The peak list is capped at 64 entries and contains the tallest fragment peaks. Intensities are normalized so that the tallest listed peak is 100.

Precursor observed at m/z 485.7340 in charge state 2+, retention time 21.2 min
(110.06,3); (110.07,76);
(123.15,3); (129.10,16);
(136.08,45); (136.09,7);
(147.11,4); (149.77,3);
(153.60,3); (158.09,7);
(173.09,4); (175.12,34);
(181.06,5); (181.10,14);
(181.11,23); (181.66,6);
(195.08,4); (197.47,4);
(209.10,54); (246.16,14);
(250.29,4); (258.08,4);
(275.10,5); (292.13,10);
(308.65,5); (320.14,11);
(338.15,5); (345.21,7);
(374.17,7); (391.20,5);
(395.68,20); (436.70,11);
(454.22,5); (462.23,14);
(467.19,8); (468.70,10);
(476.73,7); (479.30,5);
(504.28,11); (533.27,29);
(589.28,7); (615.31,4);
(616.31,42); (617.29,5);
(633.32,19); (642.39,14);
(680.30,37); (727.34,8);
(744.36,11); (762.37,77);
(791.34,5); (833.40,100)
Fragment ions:
y7	833.40
y6	762.37
immonium H	110.07
b2	209.10
y1	175.12
a2	181.11
y5	633.32
y4	504.28
b3-H2O	320.14
y6-H2O	744.36
b4	467.19
y3-NH3	374.17
precursor-H2O^2	476.73
y1-NH3	158.09
y3	391.20
y5-NH3^2	308.65
b3	338.15
y5-H2O	615.31
Proposed peptide: HAEEITDR
Conf.: almost certain
Modified residues: none | Mass error: +1.9 ppm | Intensity explained: 55% | Bonds covered: 6 of 7 | Organism: Mycobacterium tuberculosis | Observed mass: 969.453 Da | Order not shown by the fragments: T6-D7

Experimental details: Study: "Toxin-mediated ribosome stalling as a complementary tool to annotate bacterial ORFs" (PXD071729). Species sampled: Mycobacterium tuberculosis H37Rv. Proteolytic enzyme: trypsin. The instrument used was Orbitrap Eclipse.